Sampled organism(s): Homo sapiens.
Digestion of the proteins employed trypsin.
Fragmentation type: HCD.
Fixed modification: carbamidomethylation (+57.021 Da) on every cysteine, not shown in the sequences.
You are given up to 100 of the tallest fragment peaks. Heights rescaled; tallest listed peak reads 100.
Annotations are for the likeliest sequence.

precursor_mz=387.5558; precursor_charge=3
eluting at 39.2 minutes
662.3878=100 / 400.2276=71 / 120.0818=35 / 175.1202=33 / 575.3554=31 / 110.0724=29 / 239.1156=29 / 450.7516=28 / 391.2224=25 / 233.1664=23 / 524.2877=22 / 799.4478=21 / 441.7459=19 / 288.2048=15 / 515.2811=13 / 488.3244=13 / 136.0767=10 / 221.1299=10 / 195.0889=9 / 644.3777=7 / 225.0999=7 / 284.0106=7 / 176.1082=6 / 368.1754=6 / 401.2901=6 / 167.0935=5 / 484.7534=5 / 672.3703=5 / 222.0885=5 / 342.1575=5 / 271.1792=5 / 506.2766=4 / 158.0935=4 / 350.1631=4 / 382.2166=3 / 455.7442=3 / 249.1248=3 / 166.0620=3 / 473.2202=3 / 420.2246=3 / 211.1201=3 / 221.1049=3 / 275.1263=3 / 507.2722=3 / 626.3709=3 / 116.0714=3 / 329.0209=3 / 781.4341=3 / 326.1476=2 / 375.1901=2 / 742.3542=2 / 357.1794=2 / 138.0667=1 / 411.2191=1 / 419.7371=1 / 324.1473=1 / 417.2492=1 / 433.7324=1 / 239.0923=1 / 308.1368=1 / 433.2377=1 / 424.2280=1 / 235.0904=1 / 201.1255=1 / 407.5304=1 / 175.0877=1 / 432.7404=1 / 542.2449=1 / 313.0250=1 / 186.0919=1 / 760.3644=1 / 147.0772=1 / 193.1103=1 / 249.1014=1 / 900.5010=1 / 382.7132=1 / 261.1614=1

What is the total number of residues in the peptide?
Residues: 10.

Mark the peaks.
imm(H) = 110.0724, imm(F) = 120.0818, y1-NH3+ = 158.0935, y1+ = 175.1202, int. SL = 201.1255, int. TH-CO = 211.1201, int. TH-H2O = 221.1049, int. FT-CO = 221.1299, int. HS = 225.0999, a2+ = 233.1664, int. TH = 239.1156, int. FT = 249.1248, b2+ = 261.1614, y2-NH3+ = 271.1792, y2+ = 288.2048, int. THS-H2O = 308.1368, int. THS = 326.1476, int. SSSL = 375.1901, y7-H2O++ = 391.2224, y7++ = 400.2276, y3+ = 401.2901, y8-H2O++ = 441.7459, y8++ = 450.7516, int. FTHS = 473.2202, y4+ = 488.3244, y9-H2O++ = 515.2811, y9++ = 524.2877, y5+ = 575.3554, y6-H2O+ = 644.3777, y6+ = 662.3878, b7-H2O+ = 742.3542, b7+ = 760.3644, y7-H2O+ = 781.4341, y7+ = 799.4478, y8+ = 900.5010

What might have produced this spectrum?
LFTHSSSLIR (prob. 99%)